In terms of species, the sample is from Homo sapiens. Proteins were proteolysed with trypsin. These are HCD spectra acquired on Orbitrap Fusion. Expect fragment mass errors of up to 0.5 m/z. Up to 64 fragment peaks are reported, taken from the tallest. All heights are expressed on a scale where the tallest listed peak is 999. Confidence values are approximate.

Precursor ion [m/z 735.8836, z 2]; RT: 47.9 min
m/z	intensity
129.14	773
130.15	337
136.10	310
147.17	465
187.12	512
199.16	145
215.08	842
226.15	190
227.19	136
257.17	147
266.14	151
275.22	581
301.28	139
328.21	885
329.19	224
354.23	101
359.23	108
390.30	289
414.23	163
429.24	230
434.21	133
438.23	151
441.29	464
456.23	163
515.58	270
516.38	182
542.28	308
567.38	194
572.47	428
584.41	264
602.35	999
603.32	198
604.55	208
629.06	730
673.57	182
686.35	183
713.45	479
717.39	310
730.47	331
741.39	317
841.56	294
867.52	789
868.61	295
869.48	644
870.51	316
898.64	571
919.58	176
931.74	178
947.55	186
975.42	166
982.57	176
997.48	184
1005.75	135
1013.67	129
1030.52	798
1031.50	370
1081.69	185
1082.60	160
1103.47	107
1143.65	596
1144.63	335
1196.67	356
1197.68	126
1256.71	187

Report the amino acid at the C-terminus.
Lysine, i.e. K.

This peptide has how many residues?
The peptide has 12 residues.

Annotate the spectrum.
147.17 y1, 275.22 y2, 390.30 y3, 602.35 y5, 730.47 y6, 867.52 y7, 434.21 y7^2+, 1030.52 y8, 1143.65 y9, 572.47 y9^2+, 1256.71 y10, 629.06 y10^2+, 215.08 b2, 328.21 b3, 441.29 b4, 741.39 b6, 869.48 b7, 1081.69 b9, 1196.67 b10, 129.14 y1-H2O, 257.17 y2-H2O, 584.41 y5-H2O, 187.12 a2, 136.10 imm. Y, 603.32 y5 13C, 868.61 y7 13C, 870.51 b7 13C, 1031.50 y8 13C, 1082.60 b9 13C, 1144.63 y9 13C, 1197.68 b10 13C

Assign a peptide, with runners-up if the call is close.
DVILYHQPDDKK
Certainty: 0.99
Alternatives: none found

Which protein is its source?
Heterogeneous nuclear ribonucleoprotein Q (SYNCRIP, O60506), residues 272 to 283 (other genes whose proteins hold it: 1).

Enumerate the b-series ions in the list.
b2, b3, b4, b6, b7, b9 and b10.

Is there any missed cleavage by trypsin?
Missed cleavage count: 1; located after K11.

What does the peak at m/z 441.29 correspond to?
Ion b4 is the peak at m/z 441.29: the first 4 residues (DVIL), charge 1+.